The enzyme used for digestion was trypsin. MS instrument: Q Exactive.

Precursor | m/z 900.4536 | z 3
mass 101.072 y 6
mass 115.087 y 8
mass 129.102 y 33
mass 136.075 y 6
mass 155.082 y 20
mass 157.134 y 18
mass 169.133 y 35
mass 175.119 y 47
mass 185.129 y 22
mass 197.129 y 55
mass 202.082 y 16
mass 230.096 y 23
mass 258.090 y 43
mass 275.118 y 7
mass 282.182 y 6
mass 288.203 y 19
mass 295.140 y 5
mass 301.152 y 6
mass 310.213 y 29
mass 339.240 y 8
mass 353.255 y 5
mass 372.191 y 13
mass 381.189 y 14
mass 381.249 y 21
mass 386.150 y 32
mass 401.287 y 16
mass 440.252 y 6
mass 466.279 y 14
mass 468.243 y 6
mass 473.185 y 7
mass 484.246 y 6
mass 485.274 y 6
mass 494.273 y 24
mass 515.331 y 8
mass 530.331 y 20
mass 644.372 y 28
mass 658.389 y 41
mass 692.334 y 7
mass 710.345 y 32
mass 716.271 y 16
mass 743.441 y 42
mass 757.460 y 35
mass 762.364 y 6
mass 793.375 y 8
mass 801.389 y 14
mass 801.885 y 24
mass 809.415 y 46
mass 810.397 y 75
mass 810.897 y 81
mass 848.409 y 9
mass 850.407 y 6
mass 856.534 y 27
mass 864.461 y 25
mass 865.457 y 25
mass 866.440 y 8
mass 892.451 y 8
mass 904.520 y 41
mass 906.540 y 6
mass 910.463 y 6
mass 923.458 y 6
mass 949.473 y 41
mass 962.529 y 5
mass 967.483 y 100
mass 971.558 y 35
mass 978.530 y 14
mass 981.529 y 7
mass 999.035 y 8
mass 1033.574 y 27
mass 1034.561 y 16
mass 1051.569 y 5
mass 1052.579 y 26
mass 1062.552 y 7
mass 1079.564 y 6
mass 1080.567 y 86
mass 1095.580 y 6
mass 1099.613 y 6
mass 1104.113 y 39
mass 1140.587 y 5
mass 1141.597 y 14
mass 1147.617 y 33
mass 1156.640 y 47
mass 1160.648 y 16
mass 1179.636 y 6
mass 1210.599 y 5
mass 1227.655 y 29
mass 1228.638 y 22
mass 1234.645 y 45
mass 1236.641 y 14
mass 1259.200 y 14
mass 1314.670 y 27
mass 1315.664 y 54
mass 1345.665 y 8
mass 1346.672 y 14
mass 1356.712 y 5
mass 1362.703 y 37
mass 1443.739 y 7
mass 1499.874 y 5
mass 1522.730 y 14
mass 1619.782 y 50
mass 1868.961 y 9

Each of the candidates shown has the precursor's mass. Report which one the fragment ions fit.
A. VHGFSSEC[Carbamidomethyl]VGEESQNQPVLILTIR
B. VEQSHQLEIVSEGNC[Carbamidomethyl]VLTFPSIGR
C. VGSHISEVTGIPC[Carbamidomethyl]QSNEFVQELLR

(C)
Per candidate, the matched b and y ions number 3 for A, 1 for B and 22 for C.

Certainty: 99%
Fragment matches:
y1 +R: 175.12
y2 +L: 288.20
y3 +L: 401.29
y4 +E: 530.33
y5 +Q: 658.39
y6 +V: 757.46
y7 +F: 904.52
y8 +E: 1033.57
y9 +N: 1147.62
y10 +S: 1234.65
y11 +Q: 1362.70
y12 +C[Carbamidomethyl]: 1522.73
y13 +P: 1619.78
y13(2+): 810.40
b4: 381.19
b5 +I: 494.27
b7 +SE: 710.35
b8 +V: 809.42
b9 +T: 910.46
b10 +G: 967.48
b10(2+): 484.25
b11 +I: 1080.57
y11-NH3: 1345.67
y13-H2O(2+): 801.39
y13-NH3(2+): 801.89
b7-H2O: 692.33
b9-H2O: 892.45
b10-H2O: 949.47
b11-H2O: 1062.55
a2: 129.10
a5: 466.28
a11: 1052.58
internal SN: 202.08
internal PC[Carbamidomethyl]-CO: 230.10
internal PC[Carbamidomethyl]: 258.09
internal PC[Carbamidomethyl]Q: 386.15
internal PC[Carbamidomethyl]QS: 473.19
internal PC[Carbamidomethyl]QSNE: 716.27
immonium Q: 101.07
y13(2+) 13C: 810.90